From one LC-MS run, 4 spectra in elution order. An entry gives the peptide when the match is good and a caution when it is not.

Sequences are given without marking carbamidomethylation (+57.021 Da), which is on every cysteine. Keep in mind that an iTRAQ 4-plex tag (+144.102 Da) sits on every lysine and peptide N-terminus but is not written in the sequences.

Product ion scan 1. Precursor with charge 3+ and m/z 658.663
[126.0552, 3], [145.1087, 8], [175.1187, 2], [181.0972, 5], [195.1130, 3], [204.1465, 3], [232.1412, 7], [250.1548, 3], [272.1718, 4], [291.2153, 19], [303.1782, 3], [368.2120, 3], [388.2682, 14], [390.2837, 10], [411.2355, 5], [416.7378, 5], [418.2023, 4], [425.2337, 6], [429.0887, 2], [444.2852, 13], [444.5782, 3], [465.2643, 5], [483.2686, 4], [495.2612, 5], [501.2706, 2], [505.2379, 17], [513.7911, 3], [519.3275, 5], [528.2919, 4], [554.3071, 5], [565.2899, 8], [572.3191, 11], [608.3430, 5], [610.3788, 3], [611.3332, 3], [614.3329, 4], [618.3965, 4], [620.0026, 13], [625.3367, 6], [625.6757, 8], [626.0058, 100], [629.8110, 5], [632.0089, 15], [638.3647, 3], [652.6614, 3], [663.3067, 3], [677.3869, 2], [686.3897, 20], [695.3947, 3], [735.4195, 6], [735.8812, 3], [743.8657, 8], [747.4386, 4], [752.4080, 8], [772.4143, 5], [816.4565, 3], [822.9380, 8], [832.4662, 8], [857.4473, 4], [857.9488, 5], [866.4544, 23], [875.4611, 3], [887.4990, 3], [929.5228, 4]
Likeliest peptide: STGDGTLGRAS[+79.9663]EVEVK
ID confidence: near certain
Runners-up: none close
Peaks accounted for:
[126.0552, 3] [?], [145.1087, 8] [cleaved tag], [175.1187, 2] [?], [181.0972, 5] [?], [195.1130, 3] [?], [204.1465, 3] [a1], [232.1412, 7] [b1], [250.1548, 3] [?], [272.1718, 4] [?], [291.2153, 19] [y1], [303.1782, 3] [?], [368.2120, 3] [?], [388.2682, 14] [?], [390.2837, 10] [y2], [411.2355, 5] [?], [416.7378, 5] [?], [418.2023, 4] [?], [425.2337, 6] [?], [429.0887, 2] [?], [444.2852, 13] [?], [444.5782, 3] [?], [465.2643, 5] [?], [483.2686, 4] [?], [495.2612, 5] [b9 2+], [501.2706, 2] [?], [505.2379, 17] [b4], [513.7911, 3] [?], [519.3275, 5] [y3], [528.2919, 4] [?], [554.3071, 5] [?], [565.2899, 8] [b11-H3PO4 2+], [572.3191, 11] [?], [608.3430, 5] [?], [610.3788, 3] [?], [611.3332, 3] [?], [614.3329, 4] [?], [618.3965, 4] [y4], [620.0026, 13] [?], [625.3367, 6] [?], [625.6757, 8] [?], [626.0058, 100] [p-H3PO4 3+], [629.8110, 5] [b12-H3PO4 2+], [632.0089, 15] [?], [638.3647, 3] [?], [652.6614, 3] [p-H2O 3+], [663.3067, 3] [b6], [677.3869, 2] [?], [686.3897, 20] [y12-H3PO4 2+], [695.3947, 3] [?], [735.4195, 6] [?], [735.8812, 3] [?], [743.8657, 8] [b14-H3PO4 2+], [747.4386, 4] [y5], [752.4080, 8] [?], [772.4143, 5] [y14-H3PO4 2+], [816.4565, 3] [y6-H3PO4], [822.9380, 8] [y15-H3PO4 2+], [832.4662, 8] [?], [857.4473, 4] [?], [857.9488, 5] [?], [866.4544, 23] [?], [875.4611, 3] [?], [887.4990, 3] [y7-H3PO4], [929.5228, 4] [?]

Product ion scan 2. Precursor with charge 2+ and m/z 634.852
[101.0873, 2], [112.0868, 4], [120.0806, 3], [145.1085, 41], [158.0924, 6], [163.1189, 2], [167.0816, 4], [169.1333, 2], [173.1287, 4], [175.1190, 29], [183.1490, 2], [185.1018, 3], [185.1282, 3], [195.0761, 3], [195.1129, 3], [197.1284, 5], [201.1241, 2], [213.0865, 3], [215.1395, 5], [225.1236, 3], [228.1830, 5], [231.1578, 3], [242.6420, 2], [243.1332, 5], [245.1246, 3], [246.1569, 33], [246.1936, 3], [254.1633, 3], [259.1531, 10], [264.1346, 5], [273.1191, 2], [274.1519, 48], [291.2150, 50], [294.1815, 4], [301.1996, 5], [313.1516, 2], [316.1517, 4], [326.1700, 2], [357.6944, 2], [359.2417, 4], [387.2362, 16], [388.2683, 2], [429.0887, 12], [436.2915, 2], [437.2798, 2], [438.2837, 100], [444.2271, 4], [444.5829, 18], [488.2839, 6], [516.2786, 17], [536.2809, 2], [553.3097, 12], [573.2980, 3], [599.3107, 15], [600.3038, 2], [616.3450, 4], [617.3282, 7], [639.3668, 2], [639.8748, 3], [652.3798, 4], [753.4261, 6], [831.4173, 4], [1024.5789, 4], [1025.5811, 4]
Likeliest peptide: ELETVDFK
ID confidence: very likely
Runners-up: none close
Peaks accounted for:
[101.0873, 2] [?], [112.0868, 4] [?], [120.0806, 3] [F immonium], [145.1085, 41] [cleaved tag], [158.0924, 6] [?], [163.1189, 2] [?], [167.0816, 4] [?], [169.1333, 2] [?], [173.1287, 4] [internal-TV-CO], [175.1190, 29] [?], [183.1490, 2] [?], [185.1018, 3] [?], [185.1282, 3] [?], [195.0761, 3] [?], [195.1129, 3] [?], [197.1284, 5] [?], [201.1241, 2] [internal-TV], [213.0865, 3] [?], [215.1395, 5] [internal-LE-CO], [225.1236, 3] [internal-LE-H2O], [228.1830, 5] [?], [231.1578, 3] [?], [242.6420, 2] [?], [243.1332, 5] [internal-LE], [245.1246, 3] [?], [246.1569, 33] [a1], [246.1936, 3] [?], [254.1633, 3] [?], [259.1531, 10] [?], [264.1346, 5] [?], [273.1191, 2] [?], [274.1519, 48] [b1], [291.2150, 50] [y1], [294.1815, 4] [?], [301.1996, 5] [?], [313.1516, 2] [?], [316.1517, 4] [internal-TVD], [326.1700, 2] [?], [357.6944, 2] [?], [359.2417, 4] [a2], [387.2362, 16] [b2], [388.2683, 2] [?], [429.0887, 12] [?], [436.2915, 2] [?], [437.2798, 2] [?], [438.2837, 100] [y2], [444.2271, 4] [?], [444.5829, 18] [?], [488.2839, 6] [a3], [516.2786, 17] [b3], [536.2809, 2] [y3-NH3], [553.3097, 12] [y3], [573.2980, 3] [?], [599.3107, 15] [b4-H2O], [600.3038, 2] [b4-H2O 13C], [616.3450, 4] [?], [617.3282, 7] [b4], [639.3668, 2] [?], [639.8748, 3] [?], [652.3798, 4] [y4], [753.4261, 6] [y5], [831.4173, 4] [b6], [1024.5789, 4] [?], [1025.5811, 4] [?]

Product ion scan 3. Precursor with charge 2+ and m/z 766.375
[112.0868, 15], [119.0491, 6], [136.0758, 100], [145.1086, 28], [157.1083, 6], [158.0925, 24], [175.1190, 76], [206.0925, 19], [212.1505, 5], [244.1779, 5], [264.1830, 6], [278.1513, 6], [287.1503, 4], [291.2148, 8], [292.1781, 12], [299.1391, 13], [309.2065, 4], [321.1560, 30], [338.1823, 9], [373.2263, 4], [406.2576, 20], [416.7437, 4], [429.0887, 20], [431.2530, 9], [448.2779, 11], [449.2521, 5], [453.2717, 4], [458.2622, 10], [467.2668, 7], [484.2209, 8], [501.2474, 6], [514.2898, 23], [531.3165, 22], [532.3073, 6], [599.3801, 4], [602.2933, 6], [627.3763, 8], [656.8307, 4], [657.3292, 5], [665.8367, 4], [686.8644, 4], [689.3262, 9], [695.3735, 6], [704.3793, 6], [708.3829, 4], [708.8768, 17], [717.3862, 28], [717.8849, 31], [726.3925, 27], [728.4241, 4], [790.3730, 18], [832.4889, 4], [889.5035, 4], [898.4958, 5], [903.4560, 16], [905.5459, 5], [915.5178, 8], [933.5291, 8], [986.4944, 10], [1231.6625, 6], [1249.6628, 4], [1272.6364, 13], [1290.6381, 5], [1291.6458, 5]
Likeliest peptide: FRT[+79.9663]ITSTYYR
ID confidence: near certain
Runners-up: none close
Peaks accounted for:
[112.0868, 15] [R-NH3 immonium], [119.0491, 6] [?], [136.0758, 100] [Y immonium], [145.1086, 28] [cleaved tag], [157.1083, 6] [y1-H2O], [158.0925, 24] [y1-NH3], [175.1190, 76] [y1], [206.0925, 19] [?], [212.1505, 5] [?], [244.1779, 5] [?], [264.1830, 6] [a1], [278.1513, 6] [?], [287.1503, 4] [?], [291.2148, 8] [?], [292.1781, 12] [b1], [299.1391, 13] [?], [309.2065, 4] [?], [321.1560, 30] [y2-NH3], [338.1823, 9] [y2], [373.2263, 4] [b5-H3PO4 2+], [406.2576, 20] [?], [416.7437, 4] [b6-H3PO4 2+], [429.0887, 20] [?], [431.2530, 9] [b2-NH3], [448.2779, 11] [b2], [449.2521, 5] [?], [453.2717, 4] [?], [458.2622, 10] [?], [467.2668, 7] [b7-H3PO4 2+], [484.2209, 8] [y3-NH3], [501.2474, 6] [y3], [514.2898, 23] [?], [531.3165, 22] [b3-H3PO4], [532.3073, 6] [?], [599.3801, 4] [?], [602.2933, 6] [y4], [627.3763, 8] [?], [656.8307, 4] [?], [657.3292, 5] [?], [665.8367, 4] [?], [686.8644, 4] [?], [689.3262, 9] [y5], [695.3735, 6] [?], [704.3793, 6] [?], [708.3829, 4] [?], [708.8768, 17] [?], [717.3862, 28] [p-H3PO4 2+], [717.8849, 31] [p-H3PO4 2+ 13C], [726.3925, 27] [?], [728.4241, 4] [?], [790.3730, 18] [y6], [832.4889, 4] [?], [889.5035, 4] [?], [898.4958, 5] [?], [903.4560, 16] [y7], [905.5459, 5] [?], [915.5178, 8] [?], [933.5291, 8] [b7-H3PO4], [986.4944, 10] [y8-H3PO4], [1231.6625, 6] [?], [1249.6628, 4] [?], [1272.6364, 13] [?], [1290.6381, 5] [?], [1291.6458, 5] [?]

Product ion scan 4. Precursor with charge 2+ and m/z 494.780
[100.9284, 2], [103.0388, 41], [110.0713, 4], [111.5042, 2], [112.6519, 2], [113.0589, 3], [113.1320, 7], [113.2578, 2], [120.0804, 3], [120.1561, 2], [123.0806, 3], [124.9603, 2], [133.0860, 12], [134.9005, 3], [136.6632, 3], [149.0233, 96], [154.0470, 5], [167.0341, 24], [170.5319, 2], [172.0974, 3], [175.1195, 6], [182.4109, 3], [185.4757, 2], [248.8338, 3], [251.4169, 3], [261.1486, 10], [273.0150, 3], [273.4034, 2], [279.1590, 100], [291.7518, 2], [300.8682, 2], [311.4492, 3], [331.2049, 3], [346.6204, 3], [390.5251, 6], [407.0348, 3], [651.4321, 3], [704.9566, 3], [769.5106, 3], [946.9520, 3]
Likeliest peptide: not identified

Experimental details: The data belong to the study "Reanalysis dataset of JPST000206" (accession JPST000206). This sample is of Homo sapiens origin. Quantitative phosphoproteomics comparing a metastatic clone of the colorectal cancer cell line HCT116 with its non-metastatic parent clone. The sample: strain: HCT116; material: cells; extract: IMAC phosphopeptide enrichment; itraq mix: metastatic clone (116, 117) and non-metastatic parent clone (114, 115). Proteins were subjected to digestion with trypsin. Instrument | LTQ Orbitrap Velos.